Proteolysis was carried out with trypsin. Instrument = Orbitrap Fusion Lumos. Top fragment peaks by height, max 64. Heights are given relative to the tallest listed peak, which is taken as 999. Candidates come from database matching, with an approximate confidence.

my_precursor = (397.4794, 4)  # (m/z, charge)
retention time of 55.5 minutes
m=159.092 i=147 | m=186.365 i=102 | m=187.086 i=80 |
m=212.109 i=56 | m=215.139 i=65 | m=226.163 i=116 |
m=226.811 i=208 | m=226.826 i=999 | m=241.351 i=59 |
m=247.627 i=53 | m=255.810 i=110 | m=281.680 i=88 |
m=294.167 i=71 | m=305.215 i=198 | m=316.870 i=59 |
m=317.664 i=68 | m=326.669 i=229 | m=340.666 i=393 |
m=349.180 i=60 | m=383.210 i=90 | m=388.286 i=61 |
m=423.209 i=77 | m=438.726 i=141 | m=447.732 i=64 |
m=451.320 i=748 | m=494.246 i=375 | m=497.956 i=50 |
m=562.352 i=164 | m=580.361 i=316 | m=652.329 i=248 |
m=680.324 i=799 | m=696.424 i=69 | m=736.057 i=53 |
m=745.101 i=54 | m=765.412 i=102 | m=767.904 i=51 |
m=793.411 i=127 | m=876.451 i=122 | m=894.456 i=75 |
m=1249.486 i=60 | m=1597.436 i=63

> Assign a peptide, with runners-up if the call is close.
RHEAWITLEK(tmtpro) [secure]

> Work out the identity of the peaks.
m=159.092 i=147 imm. W | m=186.365 i=102 n/a | m=187.086 i=80 n/a |
m=212.109 i=56 b3++ | m=215.139 i=65 int(IT) | m=226.163 i=116 y1++ |
m=226.811 i=208 n/a | m=226.826 i=999 n/a | m=241.351 i=59 n/a |
m=247.627 i=53 b4++ | m=255.810 i=110 n/a | m=281.680 i=88 y2-H2O++ |
m=294.167 i=71 b2 | m=305.215 i=198 intact tag | m=316.870 i=59 n/a |
m=317.664 i=68 n/a | m=326.669 i=229 n/a | m=340.666 i=393 b5++ |
m=349.180 i=60 n/a | m=383.210 i=90 n/a | m=388.286 i=61 n/a |
m=423.209 i=77 b3 | m=438.726 i=141 b7-H2O++ | m=447.732 i=64 b7++ |
m=451.320 i=748 y1 | m=494.246 i=375 b4 | m=497.956 i=50 n/a |
m=562.352 i=164 y2-H2O | m=580.361 i=316 y2 | m=652.329 i=248 a5 |
m=680.324 i=799 b5 | m=696.424 i=69 n/a | m=736.057 i=53 n/a |
m=745.101 i=54 n/a | m=765.412 i=102 a6 | m=767.904 i=51 n/a |
m=793.411 i=127 b6 | m=876.451 i=122 b7-H2O | m=894.456 i=75 b7 |
m=1249.486 i=60 n/a | m=1597.436 i=63 n/a